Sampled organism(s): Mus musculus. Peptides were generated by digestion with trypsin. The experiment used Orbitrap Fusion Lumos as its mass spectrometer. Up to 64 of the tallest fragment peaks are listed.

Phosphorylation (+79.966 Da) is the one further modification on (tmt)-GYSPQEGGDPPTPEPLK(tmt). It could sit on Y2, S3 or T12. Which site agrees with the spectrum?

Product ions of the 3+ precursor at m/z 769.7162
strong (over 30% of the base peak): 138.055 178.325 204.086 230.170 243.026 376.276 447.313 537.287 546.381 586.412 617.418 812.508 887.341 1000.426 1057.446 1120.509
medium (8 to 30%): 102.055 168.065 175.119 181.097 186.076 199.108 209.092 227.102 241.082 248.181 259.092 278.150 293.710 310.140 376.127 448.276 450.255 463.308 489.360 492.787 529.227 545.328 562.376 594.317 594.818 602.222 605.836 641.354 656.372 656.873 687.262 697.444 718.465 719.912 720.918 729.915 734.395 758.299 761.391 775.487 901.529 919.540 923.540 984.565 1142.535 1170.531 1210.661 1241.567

T12 fits b3 at 537.287, y8^2 at 594.317 and b9 at 1120.509; the alternative, S3, fails to. With the modification on T12 there is a fit to b3 at 537.287, y8^2 at 594.317 and b9 at 1120.509; with it on Y2 there is not. Localized to T12: (tmt)-GYSPQEGGDPPT(ph)PEPLK(tmt).

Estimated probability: 99%
Annotated peaks: 102.055 -> immonium E | 230.170 -> tag ion | 293.710 -> y3^2 | 310.140 -> int DPP | 376.127 -> int PPT(ph) | 376.276 -> y1 | 448.276 -> y6-98^2 | 450.255 -> b2 | 489.360 -> y2 | 537.287 -> b3 | 545.328 -> y8-98^2 | 586.412 -> y3 | 594.317 -> y8^2 | 594.818 -> y8^2 iso1 | 602.222 -> int PPT(ph)PE | 697.444 -> y4-18 | 812.508 -> y5 | 1120.509 -> b9